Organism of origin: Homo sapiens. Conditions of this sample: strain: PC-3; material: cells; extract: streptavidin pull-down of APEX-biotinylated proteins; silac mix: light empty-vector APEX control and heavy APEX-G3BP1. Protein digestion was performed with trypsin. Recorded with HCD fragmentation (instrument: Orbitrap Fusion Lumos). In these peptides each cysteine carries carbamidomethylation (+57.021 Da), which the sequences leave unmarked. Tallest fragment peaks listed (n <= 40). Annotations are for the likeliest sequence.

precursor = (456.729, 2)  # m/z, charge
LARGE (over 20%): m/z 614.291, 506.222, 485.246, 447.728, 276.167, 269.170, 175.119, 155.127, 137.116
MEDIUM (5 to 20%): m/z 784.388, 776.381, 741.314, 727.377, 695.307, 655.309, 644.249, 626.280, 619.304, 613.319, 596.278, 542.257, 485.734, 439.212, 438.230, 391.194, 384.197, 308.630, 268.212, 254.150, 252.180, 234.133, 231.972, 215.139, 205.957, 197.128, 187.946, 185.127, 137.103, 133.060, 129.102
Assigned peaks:
137.12 y1-18
269.17 y2
447.73 precursor-18^2+
485.25 y4
155.13 y1
614.29 y5
626.28 b6-18
596.28 y5-18
784.39 y7
384.20 y3
741.31 b7-17
727.38 y6
Proposed peptides:
- QGLETDNK[+8.0142] (high)
Modifications: a heavy SILAC label on K8
Chemical formula: C30[13C]6H61N9[15N]2O16
Share of listed intensity explained: 37%
Bond coverage: 7 of 7
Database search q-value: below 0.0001
From protein: Myosin-10 (MYH10, P35580)
Location: 1227-1234
Organism: Homo sapiens
Measured neutral mass: 911.443 Da